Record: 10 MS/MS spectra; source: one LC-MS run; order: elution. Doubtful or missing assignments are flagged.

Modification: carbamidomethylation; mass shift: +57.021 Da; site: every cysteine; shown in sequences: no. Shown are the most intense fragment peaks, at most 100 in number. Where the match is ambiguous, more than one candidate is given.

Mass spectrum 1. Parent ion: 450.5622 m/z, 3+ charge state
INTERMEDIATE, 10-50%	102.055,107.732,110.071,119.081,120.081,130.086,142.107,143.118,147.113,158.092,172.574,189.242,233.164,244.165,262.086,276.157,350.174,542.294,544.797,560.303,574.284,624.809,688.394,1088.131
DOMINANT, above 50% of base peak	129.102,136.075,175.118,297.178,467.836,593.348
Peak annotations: {"147.113": "y1 +K", "276.157": "y2 +E", "560.303": "y5 +GNI", "688.394": "y6 +K", "544.797": "y10++", "624.809": "y11++ +C", "262.086": "b2 +TC", "129.102": "y1-H2O", "130.086": "y1-NH3", "542.294": "y5-H2O", "102.055": "imm. E"}
Peptide: TCTEGLKGNIEK
Reliability: 0.99
Elemental formula: C55H96N16O21S
Bond coverage: 6 of 11
From protein: malate dehydrogenase (ASPBRDRAFT_67945, A0A1L9UC22)

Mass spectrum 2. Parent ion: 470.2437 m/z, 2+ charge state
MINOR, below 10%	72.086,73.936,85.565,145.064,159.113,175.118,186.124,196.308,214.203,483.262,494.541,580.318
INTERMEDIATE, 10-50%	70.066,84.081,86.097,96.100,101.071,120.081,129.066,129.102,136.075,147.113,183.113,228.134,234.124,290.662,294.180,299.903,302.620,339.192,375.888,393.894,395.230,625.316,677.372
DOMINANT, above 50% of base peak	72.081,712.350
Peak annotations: {"147.113": "y1 +K", "294.180": "y2 +F", "395.230": "y3 +T", "625.316": "y5 +TE", "712.350": "y6 +S", "129.066": "b2 +GA", "228.134": "b3 +V", "129.102": "y1-H2O", "101.071": "a2", "72.081": "imm. V", "84.081": "imm. K-NH3", "120.081": "imm. F"}
Peptide: GAVSTETFK
Reliability: 0.99
Elemental formula: C41H66N10O15
Bond coverage: 6 of 8
From protein: 60S ribosomal protein L27 (ASPBRDRAFT_31532, A0A1L9UG51)

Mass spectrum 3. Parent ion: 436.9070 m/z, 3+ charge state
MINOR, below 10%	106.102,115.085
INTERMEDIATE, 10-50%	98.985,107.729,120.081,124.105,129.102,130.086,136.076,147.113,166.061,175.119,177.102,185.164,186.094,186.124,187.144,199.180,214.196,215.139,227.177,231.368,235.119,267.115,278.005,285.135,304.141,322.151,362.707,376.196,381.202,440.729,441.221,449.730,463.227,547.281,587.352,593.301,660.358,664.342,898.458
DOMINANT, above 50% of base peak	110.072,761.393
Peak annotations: {"175.119": "y1 +R", "593.301": "y5", "664.342": "y6 +A", "761.393": "y7 +P", "381.202": "y7++", "898.458": "y8 +H", "449.730": "y8++", "227.177": "b2 +LL", "440.729": "y8-H2O++", "441.221": "y8-NH3++", "199.180": "a2", "235.119": "int. PH", "304.141": "int. SPH-H2O", "322.151": "int. SPH", "110.072": "imm. H", "136.076": "imm. Y"}
Peptide: LLSPHPAGTYPR
Reliability: 0.99
Elemental formula: C60H93N17O16
Bond coverage: 6 of 11
From protein: Sialidase domain-containing protein (ASPBRDRAFT_50009, A0A1L9UZ85)

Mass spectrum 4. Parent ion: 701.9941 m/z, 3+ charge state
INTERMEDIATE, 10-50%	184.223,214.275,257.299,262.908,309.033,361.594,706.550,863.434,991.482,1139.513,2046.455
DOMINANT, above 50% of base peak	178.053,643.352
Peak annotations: {"643.352": "y6", "863.434": "y8 +GY", "991.482": "y9 +Q"}
Peptide: HAAEM[Oxidation]AINQMQGYPIGNSR
Reliability: 0.30
Other possibilities: HAAEMAINQM[Oxidation]QGYPIGNSR (confidence 0.25); another sequence or form (confidence 0.45)

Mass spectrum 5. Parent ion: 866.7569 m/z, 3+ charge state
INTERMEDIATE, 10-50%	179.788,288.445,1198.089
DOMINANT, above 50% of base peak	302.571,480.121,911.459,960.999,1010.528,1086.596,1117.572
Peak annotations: {"1086.596": "y10", "911.459": "y17++", "960.999": "y18++ +V", "1010.528": "y19++ +V", "1117.572": "y21++ +DV", "480.121": "b4"}
Peptide: M[Oxidation]GCDVVVFSGSDNKKEEALQLGAK
Reliability: 0.90
Elemental formula: C109H180N30O39S2
Bond coverage: 6 of 23
From protein: Enoyl reductase (ER) domain-containing protein (ASPBRDRAFT_130124, A0A1L9UDW2)

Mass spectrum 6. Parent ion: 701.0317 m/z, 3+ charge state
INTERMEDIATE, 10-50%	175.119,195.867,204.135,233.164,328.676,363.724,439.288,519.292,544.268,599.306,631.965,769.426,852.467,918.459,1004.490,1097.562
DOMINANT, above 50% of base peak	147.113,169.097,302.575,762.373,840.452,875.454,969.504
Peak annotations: {"147.113": "y1 +K", "519.292": "y4 +SWV", "328.676": "y5++ +H", "769.426": "y6 +I", "969.504": "y8 +EA", "1097.562": "y9 +Q", "762.373": "b7", "875.454": "b8 +I", "1004.490": "b9 +E"}
Peptide: KAVYDGQIEQEAIHSWVK
Reliability: 0.90
Elemental formula: C95H145N25O29
Bond coverage: 8 of 17
From protein: Protein disulfide-isomerase (ASPBRDRAFT_191653, A0A1L9UUR7)

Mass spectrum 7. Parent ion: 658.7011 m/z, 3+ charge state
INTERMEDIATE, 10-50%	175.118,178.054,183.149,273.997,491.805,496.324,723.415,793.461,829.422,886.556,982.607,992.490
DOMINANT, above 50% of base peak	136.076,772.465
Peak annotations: {"496.324": "y4", "772.465": "y6 +YL", "982.607": "y8 +PI", "491.805": "y8++", "829.422": "b7", "992.490": "b8 +Y", "723.415": "int. PIYLHV", "136.076": "imm. Y"}
Peptide: KHSEFISYPIYLHVLK
Reliability: 0.90
Elemental formula: C96H144N22O23
Bond coverage: 4 of 15
From protein: Histidine kinase/HSP90-like ATPase domain-containing protein (ASPBRDRAFT_131464, A0A1L9UCE4)

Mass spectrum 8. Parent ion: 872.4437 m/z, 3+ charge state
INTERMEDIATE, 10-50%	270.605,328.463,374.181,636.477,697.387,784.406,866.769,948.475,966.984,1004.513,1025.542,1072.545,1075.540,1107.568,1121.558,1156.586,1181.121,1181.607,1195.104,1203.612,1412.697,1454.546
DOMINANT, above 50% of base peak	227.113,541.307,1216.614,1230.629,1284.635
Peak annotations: {"227.113": "y2 +AH", "374.181": "y3 +F", "1025.542": "y9", "1156.586": "y10 +M", "1284.635": "y12 +GA", "1412.697": "y13 +Q", "541.307": "b5", "697.387": "b7 +GV", "1004.513": "b10 +SYG", "1075.540": "b11 +A", "1203.612": "b12 +Q", "966.984": "b19++", "1121.558": "b22++ +PIV", "1195.104": "b23++ +F", "1230.629": "b24++ +A", "866.769": "precursor-NH3+++"}
Peptide: GLRVDGVSYGAQQGAMEGRPIVFAH
Reliability: 0.99
Elemental formula: C114H179N35O34S
Bond coverage: 12 of 24
From protein: LTD domain-containing protein (ASPBRDRAFT_61553, A0A1L9V2F2)

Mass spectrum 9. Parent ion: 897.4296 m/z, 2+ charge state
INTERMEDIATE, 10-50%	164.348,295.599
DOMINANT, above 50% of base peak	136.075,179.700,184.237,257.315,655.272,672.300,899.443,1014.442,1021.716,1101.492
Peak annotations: {"672.300": "y6", "899.443": "y9 +GAV", "1014.442": "y10 +D", "1101.492": "y11 +S", "655.272": "y6-NH3"}
Peptide: TLM[Oxidation]FAISDGAVPNNDGR
Reliability: 0.90
Elemental formula: C75H120N22O27S
Bond coverage: 4 of 16
From protein: Alanine--tRNA ligase (ALA1, A0A1L9UII1)

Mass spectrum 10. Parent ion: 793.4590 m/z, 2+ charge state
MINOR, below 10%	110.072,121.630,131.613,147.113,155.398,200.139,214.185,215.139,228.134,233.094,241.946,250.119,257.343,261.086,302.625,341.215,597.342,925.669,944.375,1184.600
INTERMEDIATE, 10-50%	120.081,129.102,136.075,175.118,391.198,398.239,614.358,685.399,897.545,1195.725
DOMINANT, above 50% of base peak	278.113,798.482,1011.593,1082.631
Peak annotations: {"175.118": "y1 +R", "614.358": "y6", "685.399": "y7 +A", "798.482": "y8 +I", "897.545": "y9 +V", "1011.593": "y10 +N", "1082.631": "y11 +A", "1195.725": "y12 +I", "278.113": "b2 +YN", "391.198": "b3 +I", "261.086": "b2-NH3", "250.119": "a2", "200.139": "int. NI-CO", "228.134": "int. NI", "341.215": "int. NII", "398.239": "int. IANV", "136.075": "imm. Y"}
Peptide: YNIIANVIAPIAASR
Reliability: 0.99
Elemental formula: C72H120N20O20
Bond coverage: 9 of 14
From protein: Peroxisomal hydratase-dehydrogenase-epimerase (ASPBRDRAFT_36029, A0A1L9UYQ0)

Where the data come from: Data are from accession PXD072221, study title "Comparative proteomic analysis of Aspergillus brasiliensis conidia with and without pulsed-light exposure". The specimen is from Aspergillus brasiliensis CBS 101740. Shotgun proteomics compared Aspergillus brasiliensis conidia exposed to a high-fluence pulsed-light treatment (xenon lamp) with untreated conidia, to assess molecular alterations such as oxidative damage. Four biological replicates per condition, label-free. Conditions of this sample: strain: CBS 101740; material: conidia; treatment: pulsed light; dose: 1.24 J/cm2. Digestion: trypsin. Spectra from Q Exactive HF.